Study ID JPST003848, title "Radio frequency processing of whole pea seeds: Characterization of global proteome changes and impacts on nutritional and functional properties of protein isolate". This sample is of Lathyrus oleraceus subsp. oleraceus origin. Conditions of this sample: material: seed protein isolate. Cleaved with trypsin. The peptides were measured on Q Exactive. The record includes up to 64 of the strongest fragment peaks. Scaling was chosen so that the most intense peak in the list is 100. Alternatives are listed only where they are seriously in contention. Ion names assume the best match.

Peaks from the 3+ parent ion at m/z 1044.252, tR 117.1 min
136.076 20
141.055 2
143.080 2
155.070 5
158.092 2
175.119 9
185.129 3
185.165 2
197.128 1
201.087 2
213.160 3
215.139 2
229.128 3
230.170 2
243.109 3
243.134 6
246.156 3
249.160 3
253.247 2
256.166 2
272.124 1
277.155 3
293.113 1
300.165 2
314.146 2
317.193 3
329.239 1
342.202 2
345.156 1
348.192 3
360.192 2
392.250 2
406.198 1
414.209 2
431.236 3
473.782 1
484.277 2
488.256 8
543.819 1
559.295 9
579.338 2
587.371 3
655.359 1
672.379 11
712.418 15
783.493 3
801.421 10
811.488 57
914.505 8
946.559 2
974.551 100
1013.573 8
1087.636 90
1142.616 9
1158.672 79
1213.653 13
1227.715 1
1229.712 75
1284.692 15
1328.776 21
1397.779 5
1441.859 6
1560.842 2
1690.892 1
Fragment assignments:
974.551,b8
1087.636,b9
1158.672,b10
1229.712,b11
811.488,b7
1328.776,b12
136.076,immonium Y
712.418,b6
1284.692,y13
1213.653,y12
672.379,y7
801.421,y8
1142.616,y11
559.295,y6
175.119,y1
488.256,y5
1013.573,y10
914.505,y9
243.134,int(LE)
1441.859,b13
1397.779,y14
783.493,a7
431.236,y4
348.192,int(YLA)
246.156,y2
249.160,int(YL-CO)
277.155,int(YL)
185.129,int(LA)
243.109,int(AGN)
317.193,y3
229.128,y2-NH3
213.160,int(VL)
360.192,int(PVY)
158.092,y1-NH3
230.170,tag ion
185.165,int(VL-CO)
1560.842,y15
342.202,int(VLE)
946.559,a8
314.146,int(AGNA)
143.080,int(AA)
215.139,int(LE-CO)
256.166,int(LAA)
300.165,y3-NH3
201.087,int(AE)
414.209,y4-NH3
655.359,y7-NH3
197.128,int(PV)
329.239,b1
272.124,int(AAE)
406.198,int(LEY)
293.113,int(EY)
Candidates, best first:
1. (+229.16)-VGTGAPVYLAAVLEYLAAEVLELAGNAAR (prob. 99%)
Modifications: a TMT 6/10/11-plex tag on the N-terminus | Chemical formula: C140[13C]4H233N34[15N]O42 | Monoisotopic mass: 3129.7277 Da | Intensity explained: 97% | Backbone bonds with an ion: 24 of 28 | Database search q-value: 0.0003 | Measured neutral mass: 3129.734 Da | Stretches of unproven order: G2-P6